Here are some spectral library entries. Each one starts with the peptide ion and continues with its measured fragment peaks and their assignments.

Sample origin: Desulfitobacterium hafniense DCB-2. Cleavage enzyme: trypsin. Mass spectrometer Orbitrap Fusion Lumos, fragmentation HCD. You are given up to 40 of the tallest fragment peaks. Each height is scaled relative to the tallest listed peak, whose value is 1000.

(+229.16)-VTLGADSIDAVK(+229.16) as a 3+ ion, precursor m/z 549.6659
• 159.08 (74) internal-AD-CO
• 173.13 (146) internal-SI-CO
• 185.06 (45) internal-DS-H2O
• 187.07 (93) internal-AD
• 201.12 (69) internal-SI
• 203.07 (69) internal-DS
• 229.12 (78) internal-ID
• 230.17 (253) tag ion
• 230.18 (67)
• 244.09 (76) internal-GAD
• 256.09 (60)
• 270.15 (44)
• 300.70 (41)
• 301.25 (70) a_1
• 316.15 (74) internal-DSI
• 329.24 (146) b_1
• 336.22 (47)
• 376.28 (1000) y_1
• 430.29 (259) b_2
• 437.25 (49)
• 470.79 (44)
• 475.35 (654) y_2
• 515.38 (57) a_3
• 543.37 (334) b_3
• 546.39 (549) y_3
• 562.34 (49)
• 600.40 (753) b_4
• 643.40 (47) y_4-H2O
• 643.44 (79) a_5
• 661.41 (885) y_4
• 671.43 (422) b_5
• 688.46 (41)
• 774.50 (47) y_5
• 786.46 (972) b_6
• 845.50 (104) a_7
• 855.48 (587) b_7-H2O
• 873.49 (674) b_7
• 885.49 (72)
• 1101.60 (89) b_9
• 1102.61 (90) b_9+i
Probability: 99%

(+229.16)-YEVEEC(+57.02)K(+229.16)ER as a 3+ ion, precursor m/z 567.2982
• 102.06 (117) imm. E
• 136.08 (132) imm. Y
• 158.09 (66) y_1-NH3
• 173.13 (91)
• 175.12 (476) y_1
• 178.25 (105)
• 230.17 (569) tag ion
• 262.15 (106)
• 365.24 (73) a_1
• 376.28 (79)
• 393.24 (141) b_1
• 411.23 (149) y_4²⁺
• 475.75 (183) y_5²⁺
• 494.28 (84) a_2
• 522.28 (419) b_2
• 535.25 (158)
• 537.30 (86)
• 589.81 (94) y_7²⁺
• 590.31 (126) y_7²⁺+i
• 621.35 (239) b_3
• 654.33 (91) y_8²⁺
• 654.83 (118) y_8²⁺+i
• 685.37 (64)
• 699.37 (78)
• 735.86 (67)
• 736.36 (156)
• 749.89 (114)
• 750.39 (265) b_4
• 763.37 (245)
• 763.88 (166)
• 764.87 (75)
• 771.38 (214)
• 771.88 (1000)
• 804.43 (70) y_4-NH3
• 879.43 (123) b_5
• 1367.60 (67)
• 1383.62 (81)
• 1384.63 (176)
• 1386.62 (215)
• 1389.65 (69)
Probability: 99%

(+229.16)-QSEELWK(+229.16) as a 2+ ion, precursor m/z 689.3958
• 159.09 (58) imm. W
• 173.15 (76)
• 176.16 (70)
• 178.26 (88)
• 186.15 (73)
• 188.16 (110)
• 217.08 (47) internal-SE
• 230.17 (1000) tag ion
• 273.21 (60)
• 301.21 (121)
• 330.23 (178) a_1
• 346.13 (79) internal-SEE
• 358.23 (269) b_1
• 376.28 (432) y_1
• 430.25 (61)
• 445.26 (119) b_2
• 543.34 (74)
• 546.31 (76) a_3
• 562.36 (323) y_2
• 574.30 (228) b_3
• 675.35 (152) a_4
• 675.44 (151) y_3
• 680.39 (131) precursor-H2O²⁺
• 680.88 (59) precursor-NH3²⁺
• 703.35 (525) b_4
• 788.44 (111) a_5
• 804.48 (100) y_4
• 816.43 (369) b_5
• 933.53 (66) y_5
• 974.52 (83) a_6
• 1002.51 (99) b_6
• 1020.56 (267) y_6
• 1148.62 (102)
• 1202.64 (87)
• 1204.65 (51)
• 1205.64 (80)
• 1219.66 (251)
• 1220.65 (402)
• 1222.66 (265)
• 1223.66 (282)
Probability: 99%

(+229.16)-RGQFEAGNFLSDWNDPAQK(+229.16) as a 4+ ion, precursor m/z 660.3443
• 120.08 (303) imm. F
• 132.08 (67)
• 141.10 (119) internal-PA-CO
• 159.09 (631) imm. W
• 169.10 (87) internal-PA
• 230.17 (200) tag ion
• 274.12 (98) internal-DW-CO
• 284.10 (92)
• 302.12 (55) internal-DW
• 336.72 (209) y_4²⁺
• 376.28 (462) y_1
• 382.11 (71)
• 399.13 (80)
• 424.24 (120) b_5²⁺
• 459.76 (55) b_6²⁺
• 487.31 (170) y_2-NH3
• 488.27 (132) b_7²⁺
• 504.34 (550) y_2
• 531.29 (138)
• 545.29 (1000) b_8²⁺
• 575.38 (467) y_3
• 604.83 (419)
• 618.82 (581) b_9²⁺
• 672.43 (843) y_4
• 675.37 (197) b_10²⁺
• 718.88 (98) b_11²⁺
• 767.39 (112) b_12-H2O²⁺
• 776.40 (790) b_12²⁺
• 787.46 (110) y_5
• 830.44 (63) b_5-NH3
• 847.47 (89) b_5
• 901.49 (64) y_6
• 975.46 (57) b_15-NH3²⁺
• 975.53 (62) b_7
• 983.97 (93) b_15²⁺
• 1072.54 (62) b_8-NH3
• 1089.57 (280) b_8
• 1208.64 (110) a_9
• 1236.64 (81) b_9
• 1551.78 (61) b_12
Probability: 99%

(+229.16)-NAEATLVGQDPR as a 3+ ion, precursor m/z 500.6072
• 102.06 (16) imm. E
• 136.08 (21)
• 140.08 (16)
• 155.08 (19)
• 158.09 (18) y_1-NH3
• 175.12 (145) y_1
• 185.17 (21)
• 187.15 (26)
• 230.17 (30) tag ion
• 254.16 (25) y_2-H2O
• 255.15 (86) y_2-NH3
• 272.17 (1000) y_2
• 301.12 (15) internal-GQD
• 335.69 (17)
• 344.22 (63) b_1
• 349.69 (35)
• 358.70 (13)
• 370.18 (16) y_3-NH3
• 387.26 (31) a_2
• 392.24 (45)
• 415.25 (127) b_2
• 490.32 (12)
• 515.26 (12) y_4
• 516.30 (42) a_3
• 544.30 (284) b_3
• 559.30 (19)
• 572.28 (155) y_5
• 587.34 (30) a_4
• 615.34 (226) b_4
• 630.34 (18)
• 671.35 (94) y_6
• 688.39 (42) a_5
• 698.37 (201) b_5-H2O
• 701.37 (19)
• 716.38 (233) b_5
• 784.44 (16) y_7
• 785.44 (16) y_7+i
• 801.47 (16) a_6
• 811.46 (27) b_6-H2O
• 829.47 (48) b_6
Probability: 99%